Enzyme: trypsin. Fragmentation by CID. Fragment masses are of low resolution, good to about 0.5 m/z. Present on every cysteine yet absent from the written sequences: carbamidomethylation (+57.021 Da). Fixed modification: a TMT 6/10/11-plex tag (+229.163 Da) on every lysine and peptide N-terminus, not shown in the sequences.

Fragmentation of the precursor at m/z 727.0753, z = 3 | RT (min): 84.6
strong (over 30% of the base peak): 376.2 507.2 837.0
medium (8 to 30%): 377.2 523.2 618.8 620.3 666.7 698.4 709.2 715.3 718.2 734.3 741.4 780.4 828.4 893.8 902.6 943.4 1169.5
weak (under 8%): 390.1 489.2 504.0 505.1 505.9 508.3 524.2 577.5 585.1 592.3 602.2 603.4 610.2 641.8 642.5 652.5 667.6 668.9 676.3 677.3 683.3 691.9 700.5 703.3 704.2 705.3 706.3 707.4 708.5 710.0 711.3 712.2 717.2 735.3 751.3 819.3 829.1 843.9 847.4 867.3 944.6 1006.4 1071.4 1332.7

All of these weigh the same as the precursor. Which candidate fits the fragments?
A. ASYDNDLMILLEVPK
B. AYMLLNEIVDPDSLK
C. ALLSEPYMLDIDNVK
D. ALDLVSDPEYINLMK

ALDLVSDPEYINLMK, listed as D. Matching the b and y ions to the spectrum gives 5 for A, 4 for B, 3 for C and 14 for D.

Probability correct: 0.99
Ion assignments:
m/z 837.0: b13++
m/z 507.2: y2+
m/z 376.2: y1+
m/z 902.6: b14++
m/z 666.7: b10++
m/z 943.4: b7+
m/z 741.4: b5+
m/z 828.4: b6+
m/z 734.3: y4+
m/z 620.3: y3+
m/z 618.8: y8++
m/z 780.4: b12++
m/z 377.2: y1+ isotope
m/z 893.8: b14-H2O++ or b14-NH3++
m/z 1169.5: b9+
m/z 508.3: y2+ isotope
m/z 847.4: y5+
m/z 489.2: y2-H2O+
m/z 944.6: b7+ isotope
m/z 735.3: y4+ isotope
m/z 1332.7: b10+
m/z 676.3: y9++